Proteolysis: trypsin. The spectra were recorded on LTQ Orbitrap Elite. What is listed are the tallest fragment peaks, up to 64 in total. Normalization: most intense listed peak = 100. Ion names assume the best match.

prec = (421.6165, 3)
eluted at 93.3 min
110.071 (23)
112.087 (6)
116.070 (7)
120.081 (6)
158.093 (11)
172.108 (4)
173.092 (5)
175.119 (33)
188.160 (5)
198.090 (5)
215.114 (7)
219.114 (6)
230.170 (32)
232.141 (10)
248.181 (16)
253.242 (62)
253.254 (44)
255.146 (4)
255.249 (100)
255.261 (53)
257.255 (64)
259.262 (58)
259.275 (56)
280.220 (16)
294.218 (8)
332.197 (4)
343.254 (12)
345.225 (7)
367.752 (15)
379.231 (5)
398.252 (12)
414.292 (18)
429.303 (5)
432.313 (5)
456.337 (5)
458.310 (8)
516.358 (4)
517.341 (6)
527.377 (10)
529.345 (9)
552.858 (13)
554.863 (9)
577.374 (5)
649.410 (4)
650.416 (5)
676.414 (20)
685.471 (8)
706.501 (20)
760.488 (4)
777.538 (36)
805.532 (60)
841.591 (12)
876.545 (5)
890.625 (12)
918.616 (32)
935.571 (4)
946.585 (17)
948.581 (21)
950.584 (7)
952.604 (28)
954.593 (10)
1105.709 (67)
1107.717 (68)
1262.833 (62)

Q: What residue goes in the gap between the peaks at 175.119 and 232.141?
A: The gap amounts to 57.022; the matching residue is glycine (G) at residue mass 57.021.

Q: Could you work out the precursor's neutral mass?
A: The neutral mass is 1261.828 Da, from (m/z − 1.00728) × 3.

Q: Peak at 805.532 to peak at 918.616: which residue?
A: The difference is 113.084, which corresponds to leucine or isoleucine (L/I), residue mass 113.084.

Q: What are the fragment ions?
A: {"175.119": "y1 +R", "232.141": "y2 +G", "345.225": "y3 +L", "458.310": "y4 +L", "529.345": "y5 +A", "676.414": "y6 +F", "294.218": "b1²⁺ +[+229.1629]-K[+229.1629]", "367.752": "b2²⁺ +F", "805.532": "b3 +A", "918.616": "b4 +L", "516.358": "b5²⁺ +L", "158.093": "y1-NH3", "215.114": "y2-NH3", "706.501": "a2", "777.538": "a3", "890.625": "a4", "1262.833": "prec", "332.197": "int. FAL", "112.087": "imm. R-NH3", "120.081": "imm. F", "230.170": "tag ion"}

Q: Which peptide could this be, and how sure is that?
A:
- [+229.1629]-K[+229.1629]FALLGR - secure, 99%

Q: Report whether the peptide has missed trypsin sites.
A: 1; cleavage was missed after K1.